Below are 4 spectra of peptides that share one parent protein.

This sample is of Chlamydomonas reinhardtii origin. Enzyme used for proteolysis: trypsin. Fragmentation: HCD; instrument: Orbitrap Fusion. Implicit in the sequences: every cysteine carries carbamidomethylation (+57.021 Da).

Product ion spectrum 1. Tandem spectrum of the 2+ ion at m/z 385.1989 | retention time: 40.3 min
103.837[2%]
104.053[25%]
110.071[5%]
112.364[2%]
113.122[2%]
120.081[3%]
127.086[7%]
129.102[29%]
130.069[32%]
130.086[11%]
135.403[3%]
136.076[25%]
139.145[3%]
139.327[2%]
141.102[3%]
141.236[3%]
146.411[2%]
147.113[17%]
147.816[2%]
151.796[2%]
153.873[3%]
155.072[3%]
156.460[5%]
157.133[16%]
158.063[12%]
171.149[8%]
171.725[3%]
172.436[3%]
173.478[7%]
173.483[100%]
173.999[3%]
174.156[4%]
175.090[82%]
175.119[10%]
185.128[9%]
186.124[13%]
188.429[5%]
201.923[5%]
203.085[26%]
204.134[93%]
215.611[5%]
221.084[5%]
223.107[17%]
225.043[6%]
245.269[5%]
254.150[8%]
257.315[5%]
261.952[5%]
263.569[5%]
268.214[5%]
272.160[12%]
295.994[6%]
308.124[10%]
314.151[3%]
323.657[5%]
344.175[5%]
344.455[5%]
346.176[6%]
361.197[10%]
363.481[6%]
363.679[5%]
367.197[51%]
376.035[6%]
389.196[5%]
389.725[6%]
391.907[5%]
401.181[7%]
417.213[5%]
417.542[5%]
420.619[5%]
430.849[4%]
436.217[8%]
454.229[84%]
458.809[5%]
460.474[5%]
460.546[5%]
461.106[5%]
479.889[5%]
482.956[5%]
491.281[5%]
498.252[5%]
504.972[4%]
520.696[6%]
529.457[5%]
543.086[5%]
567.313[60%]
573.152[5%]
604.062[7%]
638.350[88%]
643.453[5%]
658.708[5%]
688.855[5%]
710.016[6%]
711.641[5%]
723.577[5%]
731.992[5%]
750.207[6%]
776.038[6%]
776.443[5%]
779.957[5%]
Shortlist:
1. MAISYGK: 99%
Matched peaks: {"y(1)+": 147.11, "y(2)+": 204.13, "y(3)+": 367.20, "y(4)+": 454.23, "y(5)+": 567.31, "y(6)+": 638.35, "b(2)+": 203.09, "y(1)-H2O+": 129.10, "y(1)-NH3+": 130.09, "y(2)-H2O+": 186.12, "y(4)-H2O+": 436.22, "a(2)+": 175.09, "internal AI-CO": 157.13, "internal AI": 185.13, "internal AIS-H2O": 254.15, "internal AIS": 272.16, "internal SYG": 308.12, "immonium M": 104.05, "immonium Y": 136.08}

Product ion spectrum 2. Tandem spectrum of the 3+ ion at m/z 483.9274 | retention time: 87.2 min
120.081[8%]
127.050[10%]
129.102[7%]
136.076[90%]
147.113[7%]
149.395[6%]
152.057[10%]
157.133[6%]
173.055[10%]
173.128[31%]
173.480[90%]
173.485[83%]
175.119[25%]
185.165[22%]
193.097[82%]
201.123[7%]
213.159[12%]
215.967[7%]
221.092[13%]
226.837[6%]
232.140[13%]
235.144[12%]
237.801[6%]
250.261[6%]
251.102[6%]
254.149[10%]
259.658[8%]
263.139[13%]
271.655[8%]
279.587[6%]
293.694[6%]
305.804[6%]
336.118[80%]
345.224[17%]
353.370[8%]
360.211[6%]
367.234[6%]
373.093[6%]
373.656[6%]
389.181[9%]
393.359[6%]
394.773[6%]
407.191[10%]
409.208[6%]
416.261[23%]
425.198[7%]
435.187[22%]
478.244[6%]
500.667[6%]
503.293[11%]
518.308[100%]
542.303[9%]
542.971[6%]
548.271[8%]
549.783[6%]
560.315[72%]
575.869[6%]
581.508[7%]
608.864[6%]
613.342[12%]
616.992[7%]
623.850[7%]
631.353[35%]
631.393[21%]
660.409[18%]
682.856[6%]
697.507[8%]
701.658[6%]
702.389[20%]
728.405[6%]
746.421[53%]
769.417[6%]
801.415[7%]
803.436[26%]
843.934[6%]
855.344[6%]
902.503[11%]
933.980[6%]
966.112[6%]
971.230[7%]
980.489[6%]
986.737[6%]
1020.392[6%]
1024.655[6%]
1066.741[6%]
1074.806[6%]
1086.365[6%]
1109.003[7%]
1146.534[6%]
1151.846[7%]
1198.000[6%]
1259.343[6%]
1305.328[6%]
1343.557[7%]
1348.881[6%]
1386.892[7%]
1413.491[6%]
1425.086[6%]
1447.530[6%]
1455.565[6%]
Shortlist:
1. GDYVIVTAAGSALGR: 99%
Matched peaks: {"y(1)+": 175.12, "y(2)+": 232.14, "y(3)+": 345.22, "y(4)+": 416.26, "y(5)+": 503.29, "y(6)+": 560.32, "y(7)+": 631.35, "y(8)+": 702.39, "y(9)+": 803.44, "y(10)+": 902.50, "b(2)+": 173.06, "b(3)+": 336.12, "b(4)+": 435.19, "b(5)+": 548.27, "y(6)-H2O+": 542.30, "y(6)-H2O++": 271.66, "y(7)-H2O+": 613.34, "b(8)-H2O+": 801.42, "a(4)+": 407.19, "immonium Y": 136.08}

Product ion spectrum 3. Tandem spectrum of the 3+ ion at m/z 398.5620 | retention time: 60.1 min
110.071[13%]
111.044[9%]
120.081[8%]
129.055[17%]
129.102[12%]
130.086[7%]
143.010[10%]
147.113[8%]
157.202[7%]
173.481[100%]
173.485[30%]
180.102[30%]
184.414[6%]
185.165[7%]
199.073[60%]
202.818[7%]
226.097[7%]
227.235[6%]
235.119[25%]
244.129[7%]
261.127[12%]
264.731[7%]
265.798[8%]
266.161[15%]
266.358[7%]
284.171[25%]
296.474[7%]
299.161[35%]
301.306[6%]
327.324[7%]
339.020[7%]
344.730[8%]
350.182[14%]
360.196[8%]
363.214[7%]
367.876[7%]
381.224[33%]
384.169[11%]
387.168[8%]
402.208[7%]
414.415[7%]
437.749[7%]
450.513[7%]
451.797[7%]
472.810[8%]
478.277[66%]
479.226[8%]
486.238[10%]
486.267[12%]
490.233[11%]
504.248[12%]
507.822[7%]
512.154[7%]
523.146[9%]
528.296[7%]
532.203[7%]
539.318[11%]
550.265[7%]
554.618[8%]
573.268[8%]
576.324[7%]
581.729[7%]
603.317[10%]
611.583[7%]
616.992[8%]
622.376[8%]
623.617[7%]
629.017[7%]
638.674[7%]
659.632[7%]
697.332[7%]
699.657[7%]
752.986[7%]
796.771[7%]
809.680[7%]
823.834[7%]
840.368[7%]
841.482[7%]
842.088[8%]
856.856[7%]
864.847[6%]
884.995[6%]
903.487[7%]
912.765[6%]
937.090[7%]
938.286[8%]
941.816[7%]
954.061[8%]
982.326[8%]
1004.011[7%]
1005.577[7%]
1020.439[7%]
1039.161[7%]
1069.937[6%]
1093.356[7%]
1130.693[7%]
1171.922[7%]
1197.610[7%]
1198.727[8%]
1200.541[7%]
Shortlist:
1. LM(+15.99)VSGVLPPHK: 99%
Matched peaks: {"y(1)+": 147.11, "y(2)+": 284.17, "y(3)+": 381.22, "y(4)+": 478.28, "b(2)+": 261.13, "b(3)+": 360.20, "b(5)+": 504.25, "b(6)+": 603.32, "y(1)-H2O+": 129.10, "y(1)-NH3+": 130.09, "y(2)-H2O+": 266.16, "y(3)-H2O+": 363.21, "b(5)-H2O+": 486.24, "b(6)-CH4SO+": 539.32, "immonium H": 110.07}

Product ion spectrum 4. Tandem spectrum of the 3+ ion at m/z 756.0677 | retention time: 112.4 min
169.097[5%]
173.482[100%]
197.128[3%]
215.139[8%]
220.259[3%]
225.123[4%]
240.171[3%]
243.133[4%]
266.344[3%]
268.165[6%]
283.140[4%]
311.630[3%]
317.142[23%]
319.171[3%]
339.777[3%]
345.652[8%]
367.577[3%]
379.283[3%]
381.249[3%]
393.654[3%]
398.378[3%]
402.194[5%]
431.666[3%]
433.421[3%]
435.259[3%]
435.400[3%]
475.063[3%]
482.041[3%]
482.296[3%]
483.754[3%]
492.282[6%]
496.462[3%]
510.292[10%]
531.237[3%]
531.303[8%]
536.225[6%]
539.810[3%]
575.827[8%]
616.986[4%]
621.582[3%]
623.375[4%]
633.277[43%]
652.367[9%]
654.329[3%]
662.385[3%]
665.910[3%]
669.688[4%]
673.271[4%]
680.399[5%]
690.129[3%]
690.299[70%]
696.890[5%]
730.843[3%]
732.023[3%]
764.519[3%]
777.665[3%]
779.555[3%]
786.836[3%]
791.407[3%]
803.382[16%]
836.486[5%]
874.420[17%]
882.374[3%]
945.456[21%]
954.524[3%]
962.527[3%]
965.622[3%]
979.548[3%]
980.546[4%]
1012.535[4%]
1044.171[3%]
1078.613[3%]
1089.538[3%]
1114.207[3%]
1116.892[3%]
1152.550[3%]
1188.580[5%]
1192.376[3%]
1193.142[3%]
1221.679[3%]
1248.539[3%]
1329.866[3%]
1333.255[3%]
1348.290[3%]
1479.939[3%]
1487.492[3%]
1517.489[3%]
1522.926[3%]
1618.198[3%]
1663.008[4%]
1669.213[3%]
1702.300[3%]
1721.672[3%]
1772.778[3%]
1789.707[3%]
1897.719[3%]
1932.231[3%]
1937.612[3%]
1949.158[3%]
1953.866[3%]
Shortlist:
1. ELPAVLGLEGVGSVAALGPGCSGR: 99%
Matched peaks: {"y(3)+": 319.17, "y(5)+": 536.23, "y(6)+": 633.28, "y(6)++": 317.14, "y(7)+": 690.30, "y(7)++": 345.65, "y(8)+": 803.38, "y(8)++": 402.19, "y(9)+": 874.42, "y(10)+": 945.46, "y(13)+": 1188.58, "y(22)++": 1012.54, "b(2)+": 243.13, "b(5)+": 510.29, "b(6)+": 623.38, "b(7)+": 680.40, "b(10)+": 979.55, "b(11)+": 1078.61, "y(7)-NH3+": 673.27, "b(2)-H2O+": 225.12, "b(5)-H2O+": 492.28, "b(7)-H2O+": 662.39, "a(2)+": 215.14, "a(5)+": 482.30, "internal PA": 169.10, "internal PAV": 268.17, "internal LPAV": 381.25}

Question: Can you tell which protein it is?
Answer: Enoyl reductase (ER) domain-containing protein (CHLRE_11g476550v5, A8J6Y3).

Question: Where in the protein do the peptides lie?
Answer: ELPAVLGLEGVGSVAALGPGCSGR (67-90), GDYVIVTAAGSALGR (157-171), MAISYGK (172-178), LMVSGVLPPHK (308-318).

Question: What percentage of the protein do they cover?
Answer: 16% of the protein: 57 of 347 residues.